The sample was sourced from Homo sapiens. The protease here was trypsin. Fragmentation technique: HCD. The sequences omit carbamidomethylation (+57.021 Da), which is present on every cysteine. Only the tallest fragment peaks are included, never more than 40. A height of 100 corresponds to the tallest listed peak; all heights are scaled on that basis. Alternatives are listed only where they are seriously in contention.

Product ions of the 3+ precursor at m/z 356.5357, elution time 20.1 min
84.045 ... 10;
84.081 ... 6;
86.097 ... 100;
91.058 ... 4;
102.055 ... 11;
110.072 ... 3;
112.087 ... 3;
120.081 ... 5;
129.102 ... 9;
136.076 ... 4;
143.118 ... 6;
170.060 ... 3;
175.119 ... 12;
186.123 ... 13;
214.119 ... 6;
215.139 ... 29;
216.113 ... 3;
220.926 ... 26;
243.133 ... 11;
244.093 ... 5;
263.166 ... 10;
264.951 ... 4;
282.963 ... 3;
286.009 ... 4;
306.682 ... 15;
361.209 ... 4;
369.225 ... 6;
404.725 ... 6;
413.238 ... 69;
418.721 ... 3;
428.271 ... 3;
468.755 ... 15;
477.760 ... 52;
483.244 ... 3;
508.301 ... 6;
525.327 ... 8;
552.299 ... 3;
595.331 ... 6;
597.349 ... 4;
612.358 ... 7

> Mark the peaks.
[(175.119, "y1"), (428.271, "y3"), (525.327, "y4"), (263.166, "y4^2"), (612.358, "y5"), (306.682, "y5^2"), (413.238, "y7^2"), (477.760, "y8^2"), (243.133, "b2"), (508.301, "y4-NH3"), (595.331, "y5-NH3"), (404.725, "y7-NH3^2"), (468.755, "y8-H2O^2"), (215.139, "a2"), (186.123, "internal-NV-CO"), (214.119, "internal-NV"), (244.093, "internal-EN"), (84.045, "Imm-E-H2O"), (86.097, "Imm-L/I"), (102.055, "Imm-E"), (112.087, "Imm-R-NH3")]

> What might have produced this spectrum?
LENVSPPRR
Probability correct: 0.99

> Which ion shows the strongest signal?
The signal at m/z 86.097 is annotated Imm-L/I: the immonium ion of leucine or isoleucine.

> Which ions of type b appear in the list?
b2.

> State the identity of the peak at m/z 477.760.
The peak at m/z 477.760 is y8^2: the last 8 residues (ENVSPPRR), charge 2+.